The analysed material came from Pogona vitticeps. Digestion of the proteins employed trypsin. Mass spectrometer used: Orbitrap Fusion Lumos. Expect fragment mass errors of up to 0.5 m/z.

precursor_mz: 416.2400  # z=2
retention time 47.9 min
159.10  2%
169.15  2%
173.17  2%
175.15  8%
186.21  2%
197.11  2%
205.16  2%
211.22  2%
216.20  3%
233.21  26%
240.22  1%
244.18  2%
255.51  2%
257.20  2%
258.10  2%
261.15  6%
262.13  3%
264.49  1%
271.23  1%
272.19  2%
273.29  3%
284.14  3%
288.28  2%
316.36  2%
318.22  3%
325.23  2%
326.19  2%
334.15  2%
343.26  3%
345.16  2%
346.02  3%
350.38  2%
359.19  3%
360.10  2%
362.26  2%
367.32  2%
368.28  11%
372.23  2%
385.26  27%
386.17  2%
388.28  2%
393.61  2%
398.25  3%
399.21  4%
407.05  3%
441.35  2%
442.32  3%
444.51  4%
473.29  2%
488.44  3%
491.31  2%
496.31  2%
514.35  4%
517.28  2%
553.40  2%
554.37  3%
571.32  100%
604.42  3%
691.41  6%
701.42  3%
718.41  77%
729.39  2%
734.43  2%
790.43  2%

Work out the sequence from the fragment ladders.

The neutral mass of the precursor (m/z 416.2400, 2+) is 830.465 Da.

y series (read from the C-terminus; start 19.018, water plus a proton):
y1 175.15: +156.13 = R
y3 385.26: +210.11 = possibly L/I + P (order not shown)
y4 514.35: +129.09 = E
y5 571.32: +56.97 = G
y6 718.41: +147.09 = F
Delta mass, final y ion to intact peptide (MH+): 113.06 = L/I

With a proton (1.007) as the starting point, the b ladder from the N-terminus reads:
b2 261.15: +260.14 = possibly E + M, or F + L/I, or L/I + M(+15.99), or P + Y (order not shown)
b3 318.22: +57.07 = G

Combined: LFGE[210.11 Da]R. These steps give only the mass of each gap. Each L may be isoleucine.

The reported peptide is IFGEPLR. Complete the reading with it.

210.11 = PL (calculated 210.137)
The peptide's calculated mass is 830.465 Da.

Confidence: secure
Ions assigned:
175.15	y1
233.21	a2
261.15	b2
318.22	b3
368.28	y3-NH3
385.26	y3
386.17	y3 isotope
514.35	y4
554.37	y5-NH3
571.32	y5
701.42	y6-NH3
718.41	y6